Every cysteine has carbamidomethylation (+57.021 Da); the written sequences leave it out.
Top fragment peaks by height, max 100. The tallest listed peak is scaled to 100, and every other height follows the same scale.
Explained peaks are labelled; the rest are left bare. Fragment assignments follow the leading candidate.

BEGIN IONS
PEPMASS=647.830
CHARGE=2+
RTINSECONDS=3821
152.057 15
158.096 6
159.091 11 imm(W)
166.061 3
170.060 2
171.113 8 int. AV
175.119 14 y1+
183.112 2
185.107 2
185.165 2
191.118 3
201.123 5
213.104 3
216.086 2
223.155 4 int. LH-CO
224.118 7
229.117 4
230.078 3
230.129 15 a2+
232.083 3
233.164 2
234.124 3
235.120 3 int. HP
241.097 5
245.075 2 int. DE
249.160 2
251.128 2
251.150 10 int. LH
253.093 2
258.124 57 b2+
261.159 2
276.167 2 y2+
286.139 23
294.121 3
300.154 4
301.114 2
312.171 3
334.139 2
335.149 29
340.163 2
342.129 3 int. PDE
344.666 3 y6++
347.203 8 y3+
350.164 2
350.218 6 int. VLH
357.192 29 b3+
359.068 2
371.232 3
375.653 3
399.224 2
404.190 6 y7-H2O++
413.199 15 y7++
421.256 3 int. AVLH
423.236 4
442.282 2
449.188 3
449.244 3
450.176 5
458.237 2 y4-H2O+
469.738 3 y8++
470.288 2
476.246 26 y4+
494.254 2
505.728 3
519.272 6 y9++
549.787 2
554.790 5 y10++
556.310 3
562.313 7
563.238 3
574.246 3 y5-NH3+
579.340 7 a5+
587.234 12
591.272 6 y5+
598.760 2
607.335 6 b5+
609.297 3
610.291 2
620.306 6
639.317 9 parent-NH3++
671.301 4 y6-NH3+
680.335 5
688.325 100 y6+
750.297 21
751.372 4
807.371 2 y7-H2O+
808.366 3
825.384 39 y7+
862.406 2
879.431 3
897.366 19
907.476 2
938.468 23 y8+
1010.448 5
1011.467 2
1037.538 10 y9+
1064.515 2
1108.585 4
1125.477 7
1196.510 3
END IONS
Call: WAVLHPDEATR (prob. 99%)
Elemental formula: C58H87N17O17
Bonds covered: 10 of 10
Source protein: Pyruvate ferredoxin/flavodoxin oxidoreductase family protein (SPO1873, Q5LS95)
Protein positions: 910-920
Taxon: Ruegeria pomeroyi
Order not shown by the fragments: none
Further peaks fit a co-eluting peptide: LDGGAQAAADFTR, charge 2, m/z 646.81; its peaks: b2+ at 229.12, b3+ at 286.14, y3+ at 423.24, y5+ at 609.30, y6+ at 680.34, y7+ at 751.37, y8+ at 879.43, y11+ at 1064.52

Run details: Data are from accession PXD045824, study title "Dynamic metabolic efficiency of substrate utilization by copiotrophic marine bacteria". Species listed for the study: Alteromonas macleodii and Ruegeria pomeroyi DSS-3. The sample: strain: DSS-3; material: cells; medium: glucose + acetate. The protease here was trypsin. MS/MS acquired on Orbitrap Fusion.